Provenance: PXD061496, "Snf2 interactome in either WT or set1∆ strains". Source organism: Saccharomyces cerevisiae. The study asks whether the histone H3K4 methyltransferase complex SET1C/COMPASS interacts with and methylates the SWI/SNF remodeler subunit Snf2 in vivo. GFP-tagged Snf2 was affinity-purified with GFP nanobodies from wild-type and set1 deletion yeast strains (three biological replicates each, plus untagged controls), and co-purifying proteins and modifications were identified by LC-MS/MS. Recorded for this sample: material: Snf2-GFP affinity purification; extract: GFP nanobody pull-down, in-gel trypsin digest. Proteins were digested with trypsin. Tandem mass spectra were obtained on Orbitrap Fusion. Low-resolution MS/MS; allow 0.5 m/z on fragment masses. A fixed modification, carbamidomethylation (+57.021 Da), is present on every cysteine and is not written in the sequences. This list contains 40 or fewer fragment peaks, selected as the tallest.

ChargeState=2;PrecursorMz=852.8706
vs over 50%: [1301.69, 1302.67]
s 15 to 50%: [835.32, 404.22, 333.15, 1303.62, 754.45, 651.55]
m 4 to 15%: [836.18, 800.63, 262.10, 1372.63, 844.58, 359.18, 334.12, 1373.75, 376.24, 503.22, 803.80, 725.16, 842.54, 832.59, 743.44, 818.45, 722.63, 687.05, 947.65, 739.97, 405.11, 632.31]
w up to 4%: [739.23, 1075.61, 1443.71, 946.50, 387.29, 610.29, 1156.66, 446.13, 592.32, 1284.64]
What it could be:
* FNAAPEENAT(+27.99)EGPSDK, probability 85%
PTMs: formylation on T10
Formula: C71H105N19O30
Monoisotopic mass: 1703.7275 Da
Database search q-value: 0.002
Species: Saccharomyces cerevisiae
Stretches of unproven order: F1-A3, P5-E6, N8-T10, P13-K16
Assignments: y4+ = 446.13, y5+ = 503.22, y6+ = 632.31, y9+ = 946.50, y10+ = 1075.61, y12+ = 1301.69, y12++ = 651.55, y13+ = 1372.63, y13++ = 687.05, b3+ = 333.15, b4+ = 404.22, y7-H2O+ = 743.44, y12-NH3+ = 1284.64, b4-NH3+ = 387.29, a4+ = 376.24, b2+ or y2+ = 262.10, b4+ M+1 = 405.11, y12+ M+1 = 1302.67, y13+ M+1 = 1373.75